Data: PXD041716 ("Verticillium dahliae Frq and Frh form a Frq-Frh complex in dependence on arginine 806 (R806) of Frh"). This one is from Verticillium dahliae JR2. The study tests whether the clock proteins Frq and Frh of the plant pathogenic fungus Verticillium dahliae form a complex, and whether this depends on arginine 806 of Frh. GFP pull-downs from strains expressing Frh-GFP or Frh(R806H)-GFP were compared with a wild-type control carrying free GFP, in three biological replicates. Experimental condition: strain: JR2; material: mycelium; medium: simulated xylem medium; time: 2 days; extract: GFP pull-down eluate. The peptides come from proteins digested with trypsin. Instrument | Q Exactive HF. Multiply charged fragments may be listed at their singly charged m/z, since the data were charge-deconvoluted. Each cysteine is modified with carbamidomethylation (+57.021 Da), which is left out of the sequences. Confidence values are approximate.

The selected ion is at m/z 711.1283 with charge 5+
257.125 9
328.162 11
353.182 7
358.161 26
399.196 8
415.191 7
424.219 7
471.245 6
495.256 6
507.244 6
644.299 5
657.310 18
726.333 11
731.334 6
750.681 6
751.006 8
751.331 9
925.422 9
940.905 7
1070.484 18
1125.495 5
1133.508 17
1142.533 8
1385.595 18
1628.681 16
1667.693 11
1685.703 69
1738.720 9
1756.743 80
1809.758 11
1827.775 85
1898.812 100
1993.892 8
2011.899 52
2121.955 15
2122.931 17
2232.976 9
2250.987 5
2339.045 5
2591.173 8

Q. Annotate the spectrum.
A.
507.244,y5
644.299,y6
731.334,y7
1133.508,y11
1385.595,y13
1628.681,y16
1685.703,y17
1756.743,y18
1827.775,y19
1898.812,y20
2011.899,y21
1070.484,y22²⁺
2339.045,y24
358.161,b3
471.245,b4
657.310,b6
1142.533,b11
1667.693,y17-H2O
1738.720,y18-H2O
1809.758,y19-H2O
940.905,y20-H2O²⁺
1993.892,y21-H2O
2121.955,y22-H2O
2122.931,y22-NH3
2250.987,y23-NH3
2591.173,y27-H2O
726.333,b7-H2O
257.125,internal QQ
328.162,internal AQQ
399.196,internal AQQA
415.191,internal SAQQ

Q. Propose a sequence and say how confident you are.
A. IEDLN(+0.98)ASAQQAAAQQLAAAGGADHDHAGHSHGESSK, probable

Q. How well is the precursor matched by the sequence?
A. Theoretical m/z 711.1284; mass error -0.2 ppm.

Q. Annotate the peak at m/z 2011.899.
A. Ion y21 is the peak at m/z 2011.899: the last 21 residues (LAAAGGADHDHAGHSHGESSK), charge 1+.

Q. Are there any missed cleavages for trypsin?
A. Zero missed sites.